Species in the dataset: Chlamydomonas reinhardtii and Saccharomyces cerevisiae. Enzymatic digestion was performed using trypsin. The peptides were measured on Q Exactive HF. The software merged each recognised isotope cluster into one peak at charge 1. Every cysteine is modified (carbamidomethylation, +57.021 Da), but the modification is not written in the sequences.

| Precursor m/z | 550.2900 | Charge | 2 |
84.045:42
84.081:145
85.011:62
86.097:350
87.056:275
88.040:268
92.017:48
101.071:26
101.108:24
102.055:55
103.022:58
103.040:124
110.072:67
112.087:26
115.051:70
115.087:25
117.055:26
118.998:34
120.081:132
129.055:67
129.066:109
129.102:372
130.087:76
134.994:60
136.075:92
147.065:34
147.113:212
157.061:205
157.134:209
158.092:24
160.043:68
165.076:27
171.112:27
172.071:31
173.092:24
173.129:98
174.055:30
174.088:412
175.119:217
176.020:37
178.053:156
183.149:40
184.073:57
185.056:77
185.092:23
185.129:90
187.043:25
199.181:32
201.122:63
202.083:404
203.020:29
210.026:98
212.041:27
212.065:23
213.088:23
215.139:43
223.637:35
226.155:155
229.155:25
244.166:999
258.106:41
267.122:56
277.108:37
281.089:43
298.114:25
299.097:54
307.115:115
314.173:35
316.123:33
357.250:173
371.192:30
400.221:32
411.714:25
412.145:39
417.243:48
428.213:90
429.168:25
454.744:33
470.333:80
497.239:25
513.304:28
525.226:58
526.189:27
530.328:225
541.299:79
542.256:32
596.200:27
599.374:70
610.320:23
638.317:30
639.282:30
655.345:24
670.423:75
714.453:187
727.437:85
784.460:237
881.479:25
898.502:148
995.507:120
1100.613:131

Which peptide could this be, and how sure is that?
NSNGGAELLPK - confident

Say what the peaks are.
147.113 -> y(1), 244.166 -> y(2), 357.250 -> y(3), 470.333 -> y(4), 599.374 -> y(5), 727.437 -> y(7), 784.460 -> y(8), 898.502 -> y(9), 202.083 -> b(2), 316.123 -> b(3), 129.102 -> y(1)-H2O, 130.087 -> y(1)-NH3, 226.155 -> y(2)-H2O, 881.479 -> y(9)-NH3, 184.073 -> b(2)-H2O, 185.056 -> b(2)-NH3, 298.114 -> b(3)-H2O, 299.097 -> b(3)-NH3, 87.056 -> a(1), 174.088 -> a(2), 101.071 -> internal GA-CO, 115.051 -> internal GG, 129.066 -> internal GA, 172.071 -> internal NG, 314.173 -> internal AEL, 371.192 -> internal GAEL, 84.045 -> imm(E-H2O), 84.081 -> imm(K-NH3), 86.097 -> imm(L/I), 101.108 -> imm(K), 102.055 -> imm(E)

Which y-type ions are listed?
y1, y2, y3, y4, y5, y7, y8 and y9.